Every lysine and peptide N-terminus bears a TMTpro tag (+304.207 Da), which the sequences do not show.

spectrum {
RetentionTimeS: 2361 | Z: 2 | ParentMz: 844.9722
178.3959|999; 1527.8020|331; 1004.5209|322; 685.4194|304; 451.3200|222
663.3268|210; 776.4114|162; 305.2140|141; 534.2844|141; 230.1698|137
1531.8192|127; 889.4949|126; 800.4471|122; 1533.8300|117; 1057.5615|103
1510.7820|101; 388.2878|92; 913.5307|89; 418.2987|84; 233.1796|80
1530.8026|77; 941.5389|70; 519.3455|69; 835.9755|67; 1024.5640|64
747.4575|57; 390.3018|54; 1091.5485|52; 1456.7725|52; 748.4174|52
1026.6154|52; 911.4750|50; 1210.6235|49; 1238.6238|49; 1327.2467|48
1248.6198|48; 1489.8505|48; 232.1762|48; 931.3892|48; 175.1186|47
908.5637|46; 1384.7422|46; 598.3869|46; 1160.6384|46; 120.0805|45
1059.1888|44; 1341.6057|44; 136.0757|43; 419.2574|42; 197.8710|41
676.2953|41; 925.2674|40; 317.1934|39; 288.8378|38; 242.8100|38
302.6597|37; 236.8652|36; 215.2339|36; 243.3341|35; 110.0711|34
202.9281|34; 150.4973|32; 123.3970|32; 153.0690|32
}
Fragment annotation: y1 at 451.3200, y2 at 598.3869, y3 at 685.4194, y4 at 800.4471, y5 at 913.5307, y6 at 1026.6154, b1 at 419.2574, b2 at 534.2844, b3 at 663.3268, b4 at 776.4114, b5 at 889.4949, b6 at 1004.5209, b7 at 1091.5485, b8 at 1238.6238, a4 at 748.4174, a8 at 1210.6235, imm(F) at 120.0805, cleaved tag at 305.2140
Assignment: NDELLDSFK
Probability: 99%
Modifications: only the fixed ones
Theoretical neutral mass: 1687.9278 Da
Bond coverage: 8 of 8
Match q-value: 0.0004
Species: Saccharomyces cerevisiae
Precursor neutral mass: 1687.930 Da
Order taken from the database: none

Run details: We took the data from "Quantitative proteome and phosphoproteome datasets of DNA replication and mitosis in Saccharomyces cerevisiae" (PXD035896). Species sampled: Saccharomyces cerevisiae. Recorded for this sample: strain: W303; material: cells; genotype: wild type; medium: YEPD (yeast extract, peptone, glucose); method: TMT isobaric labelling. The digesting enzyme was trypsin. Fragment ions were generated by HCD.